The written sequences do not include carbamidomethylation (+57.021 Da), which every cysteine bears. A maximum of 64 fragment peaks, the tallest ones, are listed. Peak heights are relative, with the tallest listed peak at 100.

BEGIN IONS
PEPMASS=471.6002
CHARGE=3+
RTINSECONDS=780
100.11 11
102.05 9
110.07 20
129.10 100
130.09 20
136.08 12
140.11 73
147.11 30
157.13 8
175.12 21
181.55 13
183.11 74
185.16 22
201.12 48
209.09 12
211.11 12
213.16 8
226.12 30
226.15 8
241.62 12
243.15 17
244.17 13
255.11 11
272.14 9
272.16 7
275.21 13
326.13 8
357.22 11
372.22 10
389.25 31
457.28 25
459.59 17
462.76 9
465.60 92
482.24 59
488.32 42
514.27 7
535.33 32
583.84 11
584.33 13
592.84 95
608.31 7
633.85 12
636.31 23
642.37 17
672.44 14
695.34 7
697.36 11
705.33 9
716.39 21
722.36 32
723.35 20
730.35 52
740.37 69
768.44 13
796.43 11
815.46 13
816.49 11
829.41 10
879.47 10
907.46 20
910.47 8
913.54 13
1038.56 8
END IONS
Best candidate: EVDRPGSK[+56.0262]VNKK (confidence 90%)
Molecular formula: C60H105N19O20
Monoisotopic mass: 1411.7783 Da
Error: +0.3 ppm
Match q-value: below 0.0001
Protein: Large ribosomal subunit protein uL3 (RPL3, P39023)
Taxon: Homo sapiens
Order taken from the database: G6-S7
Peak annotations: 129.10 y1-H2O, 592.84 y10^2, 465.60 prec-H2O^3, 482.24 b4-H2O, 201.12 a2, 488.32 y4, 535.33 y9^2, 389.25 y3, 147.11 y1, 457.28 y8^2, 636.31 b6-H2O, 130.09 y1-NH3, 723.35 b7-H2O, 907.46 b8-H2O, 642.37 y11^2, 243.15 int. NK, 672.44 y5, 584.33 y10-NH3^2, 275.21 y2, 913.54 y8, 244.17 int. SK[+56.0262]-CO, 241.62 b4-H2O^2, 211.11 b2-H2O, 633.85 b11^2, 583.84 y10-H2O^2, 816.49 y7, 357.22 y9^3, 372.22 y3-NH3, 272.14 int. DR, 102.05 a1, 326.13 b3-H2O, 272.16 int. SK[+56.0262]

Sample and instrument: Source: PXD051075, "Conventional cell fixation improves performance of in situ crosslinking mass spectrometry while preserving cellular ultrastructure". Species in the dataset: Escherichia coli and Homo sapiens. Protease: trypsin. The fragmentation method was HCD, and the measurements were made on Orbitrap Eclipse.